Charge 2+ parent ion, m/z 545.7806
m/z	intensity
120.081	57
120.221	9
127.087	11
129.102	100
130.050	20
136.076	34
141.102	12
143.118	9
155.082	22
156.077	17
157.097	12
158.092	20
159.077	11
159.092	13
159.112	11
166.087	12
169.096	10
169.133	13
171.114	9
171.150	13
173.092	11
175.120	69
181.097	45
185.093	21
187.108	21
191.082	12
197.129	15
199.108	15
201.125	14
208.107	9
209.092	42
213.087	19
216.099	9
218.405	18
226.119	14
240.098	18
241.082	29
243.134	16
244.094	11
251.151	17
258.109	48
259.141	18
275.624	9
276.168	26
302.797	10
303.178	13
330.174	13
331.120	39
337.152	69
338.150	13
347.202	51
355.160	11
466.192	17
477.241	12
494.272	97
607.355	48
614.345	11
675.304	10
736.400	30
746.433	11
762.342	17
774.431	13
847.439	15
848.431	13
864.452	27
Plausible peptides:
1) EPQELFATR: almost certain
Mods: none | Monoisotopic mass: 1089.5455 Da | Error: +1.1 ppm | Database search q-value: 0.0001 | Measured neutral mass: 1089.547 Da | Peptide ends: one end was not made by the enzyme | Order taken from the database: E1-P2
Ions assigned:
494.272  y4+
337.152  b3-H2O+
175.120  y1+
120.081  immonium F
347.202  y3+
258.109  QE internal
607.355  y5+
209.092  b2-H2O+
736.400  y6+
864.452  y7+
276.168  y2+
155.082  AT-H2O internal
158.092  y1-NH3+
240.098  QE-H2O internal
259.141  y2-NH3+
466.192  b4-H2O+
243.134  EL internal
847.439  y7-NH3+
199.108  a2+
226.119  PQ internal
330.174  y3-NH3+
477.241  y4-NH3+
355.160  b3+
173.092  AT internal

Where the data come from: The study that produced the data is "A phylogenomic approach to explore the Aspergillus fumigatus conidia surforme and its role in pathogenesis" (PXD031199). The digesting enzyme was trypsin. MS/MS acquired on Q Exactive HF.